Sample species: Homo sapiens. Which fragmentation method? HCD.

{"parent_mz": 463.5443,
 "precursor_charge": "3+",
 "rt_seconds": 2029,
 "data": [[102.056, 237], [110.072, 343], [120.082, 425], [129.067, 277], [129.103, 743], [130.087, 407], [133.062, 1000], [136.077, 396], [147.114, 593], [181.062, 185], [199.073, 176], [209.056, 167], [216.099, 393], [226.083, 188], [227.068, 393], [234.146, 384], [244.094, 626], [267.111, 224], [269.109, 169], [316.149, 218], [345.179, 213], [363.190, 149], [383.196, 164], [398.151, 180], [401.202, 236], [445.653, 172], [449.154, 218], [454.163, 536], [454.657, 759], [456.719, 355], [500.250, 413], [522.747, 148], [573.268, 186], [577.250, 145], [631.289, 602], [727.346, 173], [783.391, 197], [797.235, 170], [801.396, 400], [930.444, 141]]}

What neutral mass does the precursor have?
1387.611 Da, found by subtracting 1.00728 from the m/z and multiplying the difference by 3.

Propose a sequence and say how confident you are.
DQTNEGIMHESK - 0.99

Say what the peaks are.
imm. E	102.056
imm. H	110.072
y1-H2O	129.103
y1-NH3	130.087
y1	147.114
a2	216.099
b2-H2O	226.083
b2-NH3	227.068
y2	234.146
b2	244.094
int HE	267.111
int MH	269.109
y5++	316.149
y3-H2O	345.179
y3	363.190
int MHE	398.151
y7++	401.202
y8-H2O++	456.719
y4	500.250
y9++	522.747
y10++	573.268
y5	631.289
y6-NH3	727.346
y7-H2O	783.391
y7	801.396
y8	930.444